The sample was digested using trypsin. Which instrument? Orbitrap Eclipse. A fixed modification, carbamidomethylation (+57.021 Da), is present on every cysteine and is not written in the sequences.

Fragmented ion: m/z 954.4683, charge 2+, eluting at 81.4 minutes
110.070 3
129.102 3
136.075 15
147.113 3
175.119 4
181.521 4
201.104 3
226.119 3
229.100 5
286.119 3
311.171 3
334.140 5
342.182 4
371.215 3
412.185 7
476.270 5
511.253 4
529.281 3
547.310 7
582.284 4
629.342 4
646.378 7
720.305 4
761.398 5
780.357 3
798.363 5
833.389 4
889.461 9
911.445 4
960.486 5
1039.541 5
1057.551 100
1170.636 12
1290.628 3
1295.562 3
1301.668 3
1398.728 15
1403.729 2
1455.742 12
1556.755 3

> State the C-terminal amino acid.
Lysine, written K.

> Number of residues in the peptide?
The peptide has 19 residues.

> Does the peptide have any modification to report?
No modification to report.

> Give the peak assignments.
147.11 (y1); 476.27 (y4); 547.31 (y5); 646.38 (y6); 761.40 (y7); 889.46 (y9); 960.49 (y10); 1057.55 (y11); 529.28 (y11²⁺); 1170.64 (y12); 1301.67 (y13); 1398.73 (y14); 1455.74 (y15); 129.10 (y1-H2O); 629.34 (y6-NH3); 1039.54 (y11-H2O); 334.14 (b3-H2O); 720.31 (b7-H2O); 833.39 (b8-H2O); 201.10 (internal PM-CO); 226.12 (internal PAG); 229.10 (internal PM); 286.12 (internal GPM); 342.18 (internal PML); 412.19 (internal PAGAD); 511.25 (internal PAGADV); 136.08 (imm. Y)

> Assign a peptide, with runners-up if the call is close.
#1 TSYTGPMLPAGADVASELK: probable, 90%

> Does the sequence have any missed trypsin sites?
The peptide contains none.

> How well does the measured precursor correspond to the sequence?
The calculated value is m/z 954.4746, and the resulting error is -6.6 ppm.